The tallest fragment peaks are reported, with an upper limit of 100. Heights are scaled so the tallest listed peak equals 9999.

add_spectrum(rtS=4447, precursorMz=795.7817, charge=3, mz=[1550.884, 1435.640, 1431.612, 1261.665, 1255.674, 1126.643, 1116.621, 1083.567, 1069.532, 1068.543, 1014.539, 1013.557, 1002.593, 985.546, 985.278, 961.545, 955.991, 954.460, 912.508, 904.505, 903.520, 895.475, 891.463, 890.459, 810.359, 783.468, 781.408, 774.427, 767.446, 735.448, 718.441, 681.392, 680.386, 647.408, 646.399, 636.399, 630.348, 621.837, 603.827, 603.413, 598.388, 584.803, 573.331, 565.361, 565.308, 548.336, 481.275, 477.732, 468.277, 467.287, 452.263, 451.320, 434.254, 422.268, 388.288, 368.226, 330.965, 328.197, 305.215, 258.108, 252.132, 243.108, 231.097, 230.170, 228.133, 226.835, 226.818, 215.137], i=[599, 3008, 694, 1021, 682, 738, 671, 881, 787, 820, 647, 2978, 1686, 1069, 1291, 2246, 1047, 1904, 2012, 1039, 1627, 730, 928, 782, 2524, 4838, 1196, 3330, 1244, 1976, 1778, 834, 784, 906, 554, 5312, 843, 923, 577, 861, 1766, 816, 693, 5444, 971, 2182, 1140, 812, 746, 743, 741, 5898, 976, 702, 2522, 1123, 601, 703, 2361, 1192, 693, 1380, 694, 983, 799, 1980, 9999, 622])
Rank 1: NAGLK(tmtpro)DVQELTEFANK(tmtpro)
Estimated confidence: 99%
Not ruled out: nothing close
Chemical formula: C93[13C]14H175N23[15N]4O33
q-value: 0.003
Protein: Peptidyl-dipeptidase (dcp, Q6MII6)
Protein's organism: Bdellovibrio bacteriovorus
Precursor neutral mass: 2384.323 Da
Peak identities: b3+ at 243.108, whole tag at 305.215, y1+ at 451.320, b6++ at 452.263, y2-NH3+ at 548.336, y2+ at 565.361, int. GLK(tmtpro) at 603.413, b9-NH3++ at 621.837, b9++ at 630.348, y3+ at 636.399, int. K(tmtpro)DV at 647.408, int. GLK(tmtpro)D at 718.441, y4+ at 783.468, y5-NH3+ at 895.475, b6+ at 903.520, y5+ at 912.508, b7+ at 1002.593, y6+ at 1013.557, y7+ at 1126.643, y8+ at 1255.674

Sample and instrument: For digestion, trypsin was used. Tandem mass spectra were obtained on Orbitrap Fusion Lumos.